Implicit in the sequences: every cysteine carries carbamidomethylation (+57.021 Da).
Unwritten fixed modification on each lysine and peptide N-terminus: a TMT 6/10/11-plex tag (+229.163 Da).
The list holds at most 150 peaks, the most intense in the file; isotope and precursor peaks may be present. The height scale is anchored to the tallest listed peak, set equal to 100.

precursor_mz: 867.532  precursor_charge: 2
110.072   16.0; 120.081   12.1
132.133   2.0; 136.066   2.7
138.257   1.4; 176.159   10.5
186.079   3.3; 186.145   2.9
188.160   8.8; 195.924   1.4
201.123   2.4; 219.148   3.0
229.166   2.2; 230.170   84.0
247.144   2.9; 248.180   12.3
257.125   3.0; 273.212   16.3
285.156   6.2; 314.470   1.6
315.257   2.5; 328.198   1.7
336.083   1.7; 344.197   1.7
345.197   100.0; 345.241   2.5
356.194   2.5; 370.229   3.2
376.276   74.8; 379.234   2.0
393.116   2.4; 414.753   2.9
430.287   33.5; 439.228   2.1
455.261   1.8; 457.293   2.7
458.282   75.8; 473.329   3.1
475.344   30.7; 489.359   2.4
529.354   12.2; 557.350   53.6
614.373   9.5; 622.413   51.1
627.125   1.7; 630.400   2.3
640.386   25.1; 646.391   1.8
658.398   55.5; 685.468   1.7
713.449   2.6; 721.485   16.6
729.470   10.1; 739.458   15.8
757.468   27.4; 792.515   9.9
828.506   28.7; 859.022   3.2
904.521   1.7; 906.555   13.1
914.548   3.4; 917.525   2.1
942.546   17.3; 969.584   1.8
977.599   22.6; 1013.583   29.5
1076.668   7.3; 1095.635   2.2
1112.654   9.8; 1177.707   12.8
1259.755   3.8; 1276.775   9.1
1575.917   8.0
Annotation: 376.276: y1+ +K, 475.344: y2+ +V, 622.413: y3+ +F, 721.485: y4+ +V, 792.515: y5+ +A, 906.555: y6+ +N, 977.599: y7+ +A, 1076.668: y8+ +V, 1177.707: y9+ +T, 1276.775: y10+ +V, 345.197: b1+ +D, 458.282: b2+ +I, 557.350: b3+ +V, 658.398: b4+ +T, 757.468: b5+ +V, 828.506: b6+ +A, 942.546: b7+ +N, 1013.583: b8+ +A, 1112.654: b9+ +V, 1259.755: y10-NH3+, 640.386: b4-H2O+, 739.458: b5-H2O+, 1095.635: b9-NH3+, 430.287: a2+, 529.354: a3+, 630.400: a4+, 729.470: a5+, 914.548: a7+, 859.022: precursor-NH3++, 201.123: internal-VT, 219.148: internal-VF-CO, 247.144: internal-VF, 257.125: internal-ANA, 285.156: internal-VAN, 356.194: internal-VANA, 120.081: immonium F, 230.170: cleaved tag
Peptide matches:
1. DIVTVANAVFVK - secure, 99%
Molecular formula: C75[13C]8H138N16[15N]2O21; Protein: Glia-derived nexin (SERPINE2, P07093); Residues whose order the peaks leave open: none

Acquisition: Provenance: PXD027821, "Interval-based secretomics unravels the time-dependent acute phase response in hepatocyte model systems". Species sampled: Homo sapiens. Secretomes dried, processed by SP3, digested with trypsin/LysC, TMT-labelled, pooled, high-pH reversed-phase fractionated into 8 fractions; nanoLC C18 50 cm, DDA on Q Exactive Plus or Orbitrap Fusion Lumos. Experimental condition: material: secretome (cell culture supernatant). Cleaved with trypsin.